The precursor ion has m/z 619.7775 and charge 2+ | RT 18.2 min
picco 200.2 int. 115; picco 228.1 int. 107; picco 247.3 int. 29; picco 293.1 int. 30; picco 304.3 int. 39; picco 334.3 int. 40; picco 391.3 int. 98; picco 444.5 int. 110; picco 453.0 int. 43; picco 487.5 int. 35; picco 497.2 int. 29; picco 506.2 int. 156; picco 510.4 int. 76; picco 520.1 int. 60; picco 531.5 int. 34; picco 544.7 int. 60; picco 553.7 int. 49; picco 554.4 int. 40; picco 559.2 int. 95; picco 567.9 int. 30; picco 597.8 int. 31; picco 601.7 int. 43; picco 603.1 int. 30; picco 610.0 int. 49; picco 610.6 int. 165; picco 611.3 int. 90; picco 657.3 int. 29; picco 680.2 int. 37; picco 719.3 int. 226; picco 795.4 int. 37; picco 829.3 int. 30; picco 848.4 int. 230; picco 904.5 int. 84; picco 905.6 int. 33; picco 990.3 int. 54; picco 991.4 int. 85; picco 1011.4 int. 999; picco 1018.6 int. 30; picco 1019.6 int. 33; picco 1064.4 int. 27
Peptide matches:
#1 NIYEC[Carbamidomethyl]DPTAR, near certain
Mods: carbamidomethylation on C5
Formula: C51H79N15O19S
Theoretical neutral mass: 1237.5397 Da
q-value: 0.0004
Protein's organism: Anaerotignum neopropionicum
Annotation: {"444.5": "y4+", "559.2": "y5+", "719.3": "y6+", "848.4": "y7+", "1011.4": "y8+", "506.2": "y8++", "228.1": "b2+", "391.3": "b3+", "520.1": "b4+", "680.2": "b5+", "795.4": "b6+", "1064.4": "b9+", "200.2": "a2+", "610.6": "prec-H2O++"}

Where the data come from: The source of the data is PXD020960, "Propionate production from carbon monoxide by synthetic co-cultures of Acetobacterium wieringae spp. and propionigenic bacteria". The study's record names Acetobacterium wieringae and Anaerotignum neopropionicum DSM 3847. Experimental condition: strain: Acetobacterium wieringae strain JM + Anaerotignum neopropionicum DSM 3847; material: cell pellet; treatment: carbon monoxide with 20 mM acetate; medium: basal medium with 1 mM formate, 0.1 g/L yeast extract, 20 mM acetate, CO/N2/CO2 (50:30:20) headspace; time: day 15; extract: SDS lysate, in-gel trypsin digest; fraction: gel slice 1. Enzyme used for proteolysis: trypsin. Spectra from LTQ Orbitrap, fragmentation method CID. MS2 resolution: low (0.5 m/z tolerance).